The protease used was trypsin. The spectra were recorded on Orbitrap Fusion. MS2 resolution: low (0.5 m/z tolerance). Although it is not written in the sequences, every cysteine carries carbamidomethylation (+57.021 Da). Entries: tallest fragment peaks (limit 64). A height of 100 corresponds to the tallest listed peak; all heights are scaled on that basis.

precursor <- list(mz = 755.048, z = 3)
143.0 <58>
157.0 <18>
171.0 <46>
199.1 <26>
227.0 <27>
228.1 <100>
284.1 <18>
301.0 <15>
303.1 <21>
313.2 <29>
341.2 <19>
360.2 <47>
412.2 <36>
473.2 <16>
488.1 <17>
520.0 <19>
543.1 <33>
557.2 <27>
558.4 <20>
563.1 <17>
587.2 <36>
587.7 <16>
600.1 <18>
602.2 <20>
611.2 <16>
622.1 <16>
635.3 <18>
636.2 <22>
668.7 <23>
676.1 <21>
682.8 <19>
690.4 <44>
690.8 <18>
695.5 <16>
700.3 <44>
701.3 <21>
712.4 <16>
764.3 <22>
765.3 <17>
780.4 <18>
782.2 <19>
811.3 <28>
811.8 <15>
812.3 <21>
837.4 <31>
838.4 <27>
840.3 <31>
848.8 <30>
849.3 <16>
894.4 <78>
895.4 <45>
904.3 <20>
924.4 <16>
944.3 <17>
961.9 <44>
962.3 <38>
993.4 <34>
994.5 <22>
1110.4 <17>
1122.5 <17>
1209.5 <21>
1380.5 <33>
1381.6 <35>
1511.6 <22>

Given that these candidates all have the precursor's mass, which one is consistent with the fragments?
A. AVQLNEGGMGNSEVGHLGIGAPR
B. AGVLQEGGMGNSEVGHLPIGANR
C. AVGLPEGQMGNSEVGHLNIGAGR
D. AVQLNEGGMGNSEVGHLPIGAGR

Best fit: C

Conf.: secure, 99%
Marked peaks: 143.0 (a2) | 157.0 (y1-H2O) | 171.0 (b2) | 228.1 (b3) | 284.1 (b6²⁺) | 303.1 (y3) | 313.2 (a4) | 341.2 (b4) | 360.2 (y4) | 473.2 (y5) | 587.2 (y6) | 690.8 (y14²⁺) | 700.3 (y7) | 701.3 (y7 M+1) | 782.2 (b16²⁺) | 811.3 (y16-H2O²⁺) | 837.4 (y8) | 848.8 (y17²⁺) | 894.4 (y9) | 895.4 (y9 M+1) | 904.3 (y18-H2O²⁺) | 961.9 (y19²⁺) | 993.4 (y10) | 994.5 (y10 M+1) | 1122.5 (y11) | 1209.5 (y12) | 1380.5 (y14) | 1381.6 (y14 M+1) | 1511.6 (y15)